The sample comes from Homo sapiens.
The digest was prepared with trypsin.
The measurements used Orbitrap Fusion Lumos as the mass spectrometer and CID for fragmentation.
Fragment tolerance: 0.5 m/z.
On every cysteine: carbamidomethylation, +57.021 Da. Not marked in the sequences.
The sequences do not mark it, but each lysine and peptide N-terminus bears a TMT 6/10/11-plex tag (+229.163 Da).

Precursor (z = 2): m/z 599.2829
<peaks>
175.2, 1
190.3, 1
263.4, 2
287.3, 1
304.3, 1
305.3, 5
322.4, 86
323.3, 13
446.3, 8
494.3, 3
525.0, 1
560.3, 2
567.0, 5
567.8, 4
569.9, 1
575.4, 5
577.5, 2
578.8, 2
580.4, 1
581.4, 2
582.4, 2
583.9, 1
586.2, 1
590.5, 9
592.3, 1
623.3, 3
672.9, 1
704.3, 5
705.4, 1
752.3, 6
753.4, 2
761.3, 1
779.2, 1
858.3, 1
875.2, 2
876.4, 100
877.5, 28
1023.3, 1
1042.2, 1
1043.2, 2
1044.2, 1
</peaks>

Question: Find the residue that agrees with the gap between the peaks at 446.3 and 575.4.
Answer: Observed 129.1, residue mass 129.0, matched to glutamate (E).

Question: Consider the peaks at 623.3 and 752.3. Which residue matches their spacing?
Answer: They sit 129.0 apart, and that matches glutamate (E) (residue mass 129.0).

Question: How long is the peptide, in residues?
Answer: Residues: 8.

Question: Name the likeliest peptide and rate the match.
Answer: TDEEGDFR (confident, 99%)

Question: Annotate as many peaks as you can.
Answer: b6 = 876.4 | y2 = 322.4 | b6 isotope = 877.5 | p-H2O 2+ = 590.5 | b2 = 446.3 | y6 = 752.3 | b4 = 704.3 | y2-NH3 = 305.3 | b3 = 575.4 | y4 = 494.3 | y5 = 623.3 | y6 isotope = 753.4 | b4 isotope = 705.4 | y1 = 175.2

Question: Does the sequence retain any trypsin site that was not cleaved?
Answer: Zero.

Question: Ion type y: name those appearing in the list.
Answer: y1, y2, y4, y5 and y6.